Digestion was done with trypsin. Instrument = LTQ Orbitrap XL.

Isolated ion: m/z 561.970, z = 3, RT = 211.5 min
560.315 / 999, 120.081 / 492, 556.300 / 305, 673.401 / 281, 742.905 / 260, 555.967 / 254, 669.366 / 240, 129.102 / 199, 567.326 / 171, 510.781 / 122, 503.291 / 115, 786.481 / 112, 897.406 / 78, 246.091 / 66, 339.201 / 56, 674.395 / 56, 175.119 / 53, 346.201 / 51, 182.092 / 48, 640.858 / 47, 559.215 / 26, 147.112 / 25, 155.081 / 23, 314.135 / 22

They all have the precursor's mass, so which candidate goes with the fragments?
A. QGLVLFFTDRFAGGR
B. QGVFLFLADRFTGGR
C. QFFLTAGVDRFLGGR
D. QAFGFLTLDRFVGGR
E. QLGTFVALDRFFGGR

D. Matched b and y ions by option: 1 for A, 1 for B, 1 for C, 7 for D and 1 for E.

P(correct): 99%
Labelled peaks: immonium F (120.08); y1 (175.12); b2-H2O (182.09); y6(2+) (346.20); y9(2+) (510.78); p-H2O(3+) (555.97); p-NH3(3+) (556.30); y10(2+) (567.33); y11(2+) (640.86); y12(2+) (669.37); y13(2+) (742.91)